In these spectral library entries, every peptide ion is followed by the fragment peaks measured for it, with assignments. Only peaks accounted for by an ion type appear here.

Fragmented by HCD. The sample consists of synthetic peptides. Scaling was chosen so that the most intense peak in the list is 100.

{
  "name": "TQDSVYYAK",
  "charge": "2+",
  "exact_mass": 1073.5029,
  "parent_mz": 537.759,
  "data": [[147.113, 4, "y1"], [202.119, 2, "a2"], [212.103, 3, "b2-H2O"], [213.086, 2, "b2-NH3"], [218.150, 4, "y2"], [230.113, 51, "b2"], [244.091, 1, "int QD"], [328.115, 2, "b3-NH3"], [345.140, 9, "b3"], [381.213, 6, "y3"], [432.172, 3, "b4"], [478.228, 5, "y8-H2O 2+"], [487.237, 8, "y8 2+"], [513.229, 2, "b5-H2O"], [528.754, 12, "prec-H2O 2+"], [529.247, 33, "prec-NH3 2+"], [531.244, 2, "b5"], [544.277, 9, "y4"], [643.347, 4, "y5"], [730.380, 15, "y6"], [827.396, 2, "y7-H2O"], [845.404, 100, "y7"], [956.439, 5, "y8-NH3"], [973.460, 2, "y8"]]
}
Confidence: 99%